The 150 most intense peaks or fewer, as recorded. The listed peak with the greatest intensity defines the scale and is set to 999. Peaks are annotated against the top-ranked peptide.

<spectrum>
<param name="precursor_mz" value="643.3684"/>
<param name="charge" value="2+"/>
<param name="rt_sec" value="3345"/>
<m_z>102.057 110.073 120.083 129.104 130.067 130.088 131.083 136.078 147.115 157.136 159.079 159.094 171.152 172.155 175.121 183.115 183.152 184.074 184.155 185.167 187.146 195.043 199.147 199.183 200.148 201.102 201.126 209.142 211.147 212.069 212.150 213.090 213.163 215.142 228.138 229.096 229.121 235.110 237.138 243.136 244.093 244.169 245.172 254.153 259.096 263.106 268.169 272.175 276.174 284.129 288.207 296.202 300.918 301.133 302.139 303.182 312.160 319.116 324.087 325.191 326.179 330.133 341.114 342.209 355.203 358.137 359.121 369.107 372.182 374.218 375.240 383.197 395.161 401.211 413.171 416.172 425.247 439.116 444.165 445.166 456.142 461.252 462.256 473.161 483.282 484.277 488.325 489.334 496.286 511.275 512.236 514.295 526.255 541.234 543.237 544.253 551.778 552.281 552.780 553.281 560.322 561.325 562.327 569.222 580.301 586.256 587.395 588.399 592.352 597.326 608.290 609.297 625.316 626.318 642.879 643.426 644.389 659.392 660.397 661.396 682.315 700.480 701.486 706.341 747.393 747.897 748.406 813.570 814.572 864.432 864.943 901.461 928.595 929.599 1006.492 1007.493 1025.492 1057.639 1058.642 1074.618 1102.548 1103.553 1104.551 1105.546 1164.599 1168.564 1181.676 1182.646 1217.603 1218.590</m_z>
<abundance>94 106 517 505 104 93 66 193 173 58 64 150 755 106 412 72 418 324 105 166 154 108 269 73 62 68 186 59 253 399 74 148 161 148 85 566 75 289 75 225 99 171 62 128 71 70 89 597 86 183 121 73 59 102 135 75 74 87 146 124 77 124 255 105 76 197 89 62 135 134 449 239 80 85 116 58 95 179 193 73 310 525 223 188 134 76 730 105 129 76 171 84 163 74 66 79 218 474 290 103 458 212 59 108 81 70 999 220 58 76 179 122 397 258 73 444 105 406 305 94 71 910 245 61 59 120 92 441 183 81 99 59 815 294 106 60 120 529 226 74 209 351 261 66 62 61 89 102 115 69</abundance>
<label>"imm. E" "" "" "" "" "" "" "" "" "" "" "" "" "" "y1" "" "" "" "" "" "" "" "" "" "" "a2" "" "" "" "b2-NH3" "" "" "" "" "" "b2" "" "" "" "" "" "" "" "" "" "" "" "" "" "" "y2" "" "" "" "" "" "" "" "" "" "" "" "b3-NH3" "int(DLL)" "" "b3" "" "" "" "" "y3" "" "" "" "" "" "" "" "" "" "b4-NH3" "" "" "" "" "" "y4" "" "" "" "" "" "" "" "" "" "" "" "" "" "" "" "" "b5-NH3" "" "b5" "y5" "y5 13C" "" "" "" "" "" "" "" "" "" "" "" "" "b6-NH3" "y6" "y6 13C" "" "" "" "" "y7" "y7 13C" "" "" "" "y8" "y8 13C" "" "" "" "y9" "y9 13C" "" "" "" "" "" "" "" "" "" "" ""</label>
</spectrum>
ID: NNEDLLVLSIR
Certainty: secure, 99%
Could also be: none in contention
Modified residues: none | Elemental formula: C55H96N16O19 | Calculated mass: 1284.7038 Da | Explained intensity: 31% | Cleavages seen: 9 of 10 | Measured neutral mass: 1284.722 Da | Order not shown by the fragments: none

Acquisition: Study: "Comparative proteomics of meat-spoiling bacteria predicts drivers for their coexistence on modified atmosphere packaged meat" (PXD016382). Enzyme used for proteolysis: trypsin. Which instrument and fragmentation? Q Exactive HF-X and HCD.